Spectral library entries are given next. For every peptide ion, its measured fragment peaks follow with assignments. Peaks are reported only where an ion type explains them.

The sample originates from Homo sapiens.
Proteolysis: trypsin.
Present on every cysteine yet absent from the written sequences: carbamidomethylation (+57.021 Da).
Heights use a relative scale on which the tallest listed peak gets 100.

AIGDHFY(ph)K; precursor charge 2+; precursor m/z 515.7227
390.146	18	y2
537.213	18	y3
674.271	50	y4
789.294	7	y5
846.325	100	y6
959.402	46	y7
P(correct): 99%